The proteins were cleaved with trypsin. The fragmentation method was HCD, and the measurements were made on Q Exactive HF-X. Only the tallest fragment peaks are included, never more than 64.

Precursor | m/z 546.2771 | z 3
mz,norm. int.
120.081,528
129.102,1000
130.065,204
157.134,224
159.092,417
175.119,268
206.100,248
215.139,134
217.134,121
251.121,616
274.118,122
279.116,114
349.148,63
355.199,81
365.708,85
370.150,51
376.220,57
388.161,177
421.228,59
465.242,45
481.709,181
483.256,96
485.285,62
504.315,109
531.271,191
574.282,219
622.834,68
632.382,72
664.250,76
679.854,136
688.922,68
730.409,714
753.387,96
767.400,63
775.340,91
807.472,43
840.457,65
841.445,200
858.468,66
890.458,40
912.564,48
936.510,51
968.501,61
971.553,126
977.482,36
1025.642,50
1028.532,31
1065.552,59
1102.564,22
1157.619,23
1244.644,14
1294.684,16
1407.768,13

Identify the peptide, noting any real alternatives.
MFNSWLQPEKQTK [99%]

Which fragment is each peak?
- 120.081: imm(F)
- 129.102: y1-H2O
- 159.092: imm(W)
- 251.121: a2
- 274.118: internal SW
- 279.116: b2
- 349.148: internal FNS
- 355.199: internal PEK
- 365.708: y6++
- 370.150: internal NSW-H2O
- 376.220: y3
- 388.161: internal NSW
- 421.228: y7-NH3++
- 483.256: internal QPEK
- 504.315: y4
- 622.834: y10++
- 679.854: y11++
- 730.409: y6
- 753.387: y12++
- 840.457: y7-H2O
- 841.445: y7-NH3
- 858.468: y7
- 971.553: y8
- 1157.619: y9
- 1244.644: y10

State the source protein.
Zinc finger and SCAN domain containing protein 4C (Zscan4c, Q80VJ6), residues 61 to 73; the same sequence is also encoded elsewhere (other genes: 7).

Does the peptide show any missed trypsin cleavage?
Count: 1. Location: after K10.

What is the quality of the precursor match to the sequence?
Theoretical m/z = 546.2766, thus error = +1.0 ppm.

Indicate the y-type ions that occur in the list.
y3, y4, y6, y7, y8, y9, y10, y11 and y12.